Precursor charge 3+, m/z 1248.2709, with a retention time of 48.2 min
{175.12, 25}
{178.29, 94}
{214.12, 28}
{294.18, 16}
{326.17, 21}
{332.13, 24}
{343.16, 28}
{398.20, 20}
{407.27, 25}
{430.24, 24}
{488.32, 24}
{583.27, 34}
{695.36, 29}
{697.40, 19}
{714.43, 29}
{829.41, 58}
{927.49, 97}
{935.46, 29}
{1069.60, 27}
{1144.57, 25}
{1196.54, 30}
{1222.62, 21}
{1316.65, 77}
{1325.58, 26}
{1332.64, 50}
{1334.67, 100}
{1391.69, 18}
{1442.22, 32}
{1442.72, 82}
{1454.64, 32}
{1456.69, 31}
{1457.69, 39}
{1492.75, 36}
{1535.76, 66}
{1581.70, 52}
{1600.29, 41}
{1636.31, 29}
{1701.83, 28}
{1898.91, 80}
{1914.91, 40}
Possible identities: {"AAAEMAESVTNPQRPPVIWIGAQEC(+57.02)TGC(+57.02)TESLLR": "high"}
PTMs: carbamidomethylation on C25 and carbamidomethylation on C28 | Formula: C158H256N46O53S3 | Calculated mass: 3741.7913 Da | Mass error: -0.1 ppm | Bonds covered: 12 of 33 | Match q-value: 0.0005 | From protein: Hydrogenase-2 small chain (hybO, P69743) | Organism: Escherichia coli | Observed mass: 3741.791 Da | Stretches of unproven order: M5-V9, P12-R14, P15-I20, G21-Q23, C25-T26, G27-E30, S31-L33
Assignments:
{175.12, 25} y1
{178.29, 94} ?
{214.12, 28} b3
{294.18, 16} int(PPV)
{326.17, 21} ?
{332.13, 24} int(AEM)
{343.16, 28} b4
{398.20, 20} ?
{407.27, 25} int(PPVI)
{430.24, 24} ?
{488.32, 24} y4
{583.27, 34} ?
{695.36, 29} ?
{697.40, 19} ?
{714.43, 29} ?
{829.41, 58} ?
{927.49, 97} ?
{935.46, 29} y8
{1069.60, 27} ?
{1144.57, 25} ?
{1196.54, 30} y10
{1222.62, 21} ?
{1316.65, 77} ?
{1325.58, 26} y11
{1332.64, 50} ?
{1334.67, 100} y23 2+
{1391.69, 18} y24 2+
{1442.22, 32} y25 2+
{1442.72, 82} y25 2+ 13C
{1454.64, 32} ?
{1456.69, 31} b14
{1457.69, 39} b14 13C
{1492.75, 36} ?
{1535.76, 66} ?
{1581.70, 52} y14
{1600.29, 41} ?
{1636.31, 29} ?
{1701.83, 28} ?
{1898.91, 80} ?
{1914.91, 40} ?

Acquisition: The sample under study is from Escherichia coli. Sample details: run type: fraction series; strain: K12; material: affinity pull-down eluate from cell lysate; genotype: SPA-tagged yacL; treatment: anti-FLAG pull-down, bait YacL; extract: sulfo-SDA crosslinked tryptic peptides, peptide size exclusion fraction; fraction: SEC fraction 06. Proteolysis was carried out with trypsin. The mass spectrometer was Orbitrap Fusion Lumos.